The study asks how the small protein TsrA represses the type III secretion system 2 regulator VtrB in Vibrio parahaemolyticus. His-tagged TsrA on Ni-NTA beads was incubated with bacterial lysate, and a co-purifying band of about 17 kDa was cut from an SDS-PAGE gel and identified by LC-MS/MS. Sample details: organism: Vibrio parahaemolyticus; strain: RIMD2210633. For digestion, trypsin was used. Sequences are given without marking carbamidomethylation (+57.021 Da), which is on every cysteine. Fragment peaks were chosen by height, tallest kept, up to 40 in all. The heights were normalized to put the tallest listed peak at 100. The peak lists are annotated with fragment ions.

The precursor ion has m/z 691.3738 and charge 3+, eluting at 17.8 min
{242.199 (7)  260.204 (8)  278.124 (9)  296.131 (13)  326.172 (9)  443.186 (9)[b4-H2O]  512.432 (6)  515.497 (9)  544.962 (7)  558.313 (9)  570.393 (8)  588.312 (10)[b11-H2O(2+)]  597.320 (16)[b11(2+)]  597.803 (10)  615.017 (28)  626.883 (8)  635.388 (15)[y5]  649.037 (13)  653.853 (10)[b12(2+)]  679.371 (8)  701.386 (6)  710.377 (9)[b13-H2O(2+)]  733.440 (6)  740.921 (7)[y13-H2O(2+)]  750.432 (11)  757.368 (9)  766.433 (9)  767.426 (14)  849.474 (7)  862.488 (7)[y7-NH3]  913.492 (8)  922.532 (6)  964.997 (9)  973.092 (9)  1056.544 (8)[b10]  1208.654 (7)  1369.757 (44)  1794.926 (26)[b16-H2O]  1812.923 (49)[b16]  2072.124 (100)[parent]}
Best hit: ETTELKPGSLHIMLFDLK
Match probability: 0.90
Other candidates: n/a
Modified residues: none; Calculated monoisotopic mass: 2071.1024 Da; Bonds covered: 5 of 17; Order taken from the database: E1-L10, L14-D16, L17-K18